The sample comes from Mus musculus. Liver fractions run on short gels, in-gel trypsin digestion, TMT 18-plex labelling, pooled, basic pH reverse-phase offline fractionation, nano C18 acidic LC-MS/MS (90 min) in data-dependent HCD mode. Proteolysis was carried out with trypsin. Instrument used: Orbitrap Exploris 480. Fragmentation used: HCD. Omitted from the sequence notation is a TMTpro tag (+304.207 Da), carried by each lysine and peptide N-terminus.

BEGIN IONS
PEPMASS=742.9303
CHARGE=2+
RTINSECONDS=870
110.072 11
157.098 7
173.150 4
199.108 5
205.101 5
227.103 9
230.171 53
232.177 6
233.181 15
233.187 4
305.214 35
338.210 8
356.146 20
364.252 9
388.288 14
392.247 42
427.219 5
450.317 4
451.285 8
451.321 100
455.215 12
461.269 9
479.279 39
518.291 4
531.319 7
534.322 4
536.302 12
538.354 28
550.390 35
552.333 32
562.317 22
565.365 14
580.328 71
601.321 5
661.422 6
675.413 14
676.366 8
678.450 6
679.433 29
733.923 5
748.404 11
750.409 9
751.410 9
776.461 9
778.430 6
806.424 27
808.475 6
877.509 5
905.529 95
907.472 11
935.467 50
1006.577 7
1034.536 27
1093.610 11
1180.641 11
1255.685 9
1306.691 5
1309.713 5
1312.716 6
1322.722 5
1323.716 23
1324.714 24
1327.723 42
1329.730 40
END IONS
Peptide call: SSTPEEVK
Match confidence: confident
Mods: only the fixed ones
Elemental formula: C52[13C]14H111N11[15N]4O22
Theoretical neutral mass: 1483.8379 Da
Mass error: +5.5 ppm
Matched intensity: 62%
Bond coverage: 7 of 7
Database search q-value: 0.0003
Protein's organism: Mus musculus
Observed mass: 1483.846 Da
Residues the ladder does not order: none
Ions assigned:
| m/z | ion |
|---|---|
| 451.32 | y1 +K |
| 550.39 | y2 +V |
| 679.43 | y3 +E |
| 808.48 | y4 +E |
| 905.53 | y5 +P |
| 1006.58 | y6 +T |
| 1093.61 | y7 +S |
| 392.25 | b1 +S |
| 479.28 | b2 +S |
| 580.33 | b3 +T |
| 806.42 | b5 +PE |
| 935.47 | b6 +E |
| 1034.54 | b7 +V |
| 661.42 | y3-H2O |
| 461.27 | b2-H2O |
| 562.32 | b3-H2O |
| 364.25 | a1 |
| 451.29 | a2 |
| 552.33 | a3 |
| 778.43 | a5 |
| 907.47 | a6 |
| 733.92 | parent-H2O²⁺ |
| 199.11 | TP internal |
| 227.10 | PE internal |
| 356.15 | PEE internal |
| 455.22 | PEEV internal |
| 305.21 | tag ion |